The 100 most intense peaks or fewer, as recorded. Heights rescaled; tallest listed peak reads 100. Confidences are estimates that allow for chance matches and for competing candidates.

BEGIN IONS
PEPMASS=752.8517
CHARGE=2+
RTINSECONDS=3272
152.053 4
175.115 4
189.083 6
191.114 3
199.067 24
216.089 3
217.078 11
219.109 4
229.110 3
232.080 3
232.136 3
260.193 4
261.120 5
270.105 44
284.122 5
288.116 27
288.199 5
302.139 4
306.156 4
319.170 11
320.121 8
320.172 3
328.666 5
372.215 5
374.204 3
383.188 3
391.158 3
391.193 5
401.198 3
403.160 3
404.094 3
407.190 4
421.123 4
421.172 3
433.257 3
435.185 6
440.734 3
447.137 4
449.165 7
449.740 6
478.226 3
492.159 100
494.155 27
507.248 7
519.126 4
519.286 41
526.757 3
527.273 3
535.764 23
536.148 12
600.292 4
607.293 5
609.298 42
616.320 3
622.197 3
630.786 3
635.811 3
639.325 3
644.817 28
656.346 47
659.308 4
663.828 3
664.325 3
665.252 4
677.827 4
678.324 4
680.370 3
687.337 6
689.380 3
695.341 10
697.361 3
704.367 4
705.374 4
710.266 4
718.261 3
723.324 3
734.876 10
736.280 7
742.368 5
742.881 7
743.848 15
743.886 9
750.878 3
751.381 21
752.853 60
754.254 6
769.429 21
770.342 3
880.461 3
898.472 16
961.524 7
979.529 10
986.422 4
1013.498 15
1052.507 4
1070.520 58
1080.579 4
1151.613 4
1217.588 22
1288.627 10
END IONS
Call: DTAFGDELHSLSGR
Estimated confidence: near certain, 99%
Modifications: none
Formula: C63H97N19O24
Precursor mass error: -4.3 ppm
Explained intensity: 61%
Cleavages seen: 11 of 13
Protein match: Internal virion protein (gp37, A9J7C5)
Protein positions: 317-330
Taxon: Pseudomonas phage
Order taken from the database: S10-L11, G13-R14
Marked peaks:
- precursor(2+), 752.853
- y10, 1070.520
- y6, 656.346
- b3-H2O, 270.105
- y11(2+), 609.298
- y5, 519.286
- y12(2+), 644.817
- b3, 288.116
- b2-H2O, 199.067
- y10(2+), 535.764
- y11, 1217.588
- y7, 769.429
- y8, 898.472
- y9, 1013.498
- precursor-H2O(2+), 743.848
- b2, 217.078
- y3, 319.170
- y13(2+), 695.341
- y12, 1288.627
- internal-FGD, 320.121
- y9(2+), 507.248
- b7, 736.280
- internal-FGDE, 449.165
- y8(2+), 449.740
- b4, 435.185
- a2, 189.083
- a4, 407.190
- y10-H2O, 1052.507
- y11-H2O(2+), 600.292
- b9, 986.422
- y8-H2O(2+), 440.734
- y8-H2O, 880.461
- y2, 232.136
- y3+i, 320.172
- y6-NH3, 639.325
- y10-H2O(2+), 526.757
- internal-AFGD, 391.158
- b7-H2O, 718.261
- y12-H2O(2+), 635.811

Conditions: organism=Pseudomonas phage LUZ19. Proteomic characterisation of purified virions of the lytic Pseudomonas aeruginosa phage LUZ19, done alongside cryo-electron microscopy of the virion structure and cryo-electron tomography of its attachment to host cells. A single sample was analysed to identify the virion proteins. Digested with trypsin. Mass spectrometer used: impact II.